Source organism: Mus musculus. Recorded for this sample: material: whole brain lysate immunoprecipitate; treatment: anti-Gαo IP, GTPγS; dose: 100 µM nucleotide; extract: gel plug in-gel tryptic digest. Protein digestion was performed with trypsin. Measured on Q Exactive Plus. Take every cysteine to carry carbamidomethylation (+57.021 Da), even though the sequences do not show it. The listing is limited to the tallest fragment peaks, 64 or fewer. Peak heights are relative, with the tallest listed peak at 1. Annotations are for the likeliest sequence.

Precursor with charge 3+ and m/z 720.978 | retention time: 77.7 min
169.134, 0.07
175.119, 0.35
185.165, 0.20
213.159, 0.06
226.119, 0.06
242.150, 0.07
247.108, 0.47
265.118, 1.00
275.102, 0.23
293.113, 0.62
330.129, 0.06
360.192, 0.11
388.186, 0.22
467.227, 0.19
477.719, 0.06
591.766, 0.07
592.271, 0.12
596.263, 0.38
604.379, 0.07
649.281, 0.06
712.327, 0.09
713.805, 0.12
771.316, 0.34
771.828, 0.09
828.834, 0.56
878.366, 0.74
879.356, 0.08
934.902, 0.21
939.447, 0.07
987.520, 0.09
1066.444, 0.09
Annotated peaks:
| m/z | ion |
|---|---|
| 175.119 | y1 +R |
| 467.227 | y3 +YE |
| 596.263 | y4 +E |
| 477.719 | y7²⁺ +SRD |
| 591.766 | y9²⁺ +VE |
| 649.281 | y10²⁺ +D |
| 713.805 | y11²⁺ +E |
| 771.316 | y12²⁺ +D |
| 828.834 | y13²⁺ +D |
| 878.366 | y14²⁺ +V |
| 934.902 | y15²⁺ +I |
| 293.113 | b2 +EY |
| 1066.444 | y8-NH3 |
| 275.102 | b2-H2O |
| 388.186 | b3-H2O |
| 265.118 | a2 |
| 185.165 | int IV-CO |
| 213.159 | int IV |
| 330.129 | int VDD |
Putative peptide: EYIVDDEDVESRDEYER
Reliability: near certain, 99%
Calculated mass: 2159.9131 Da; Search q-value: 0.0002; Protein's organism: Mus musculus; Observed mass: 2159.912 Da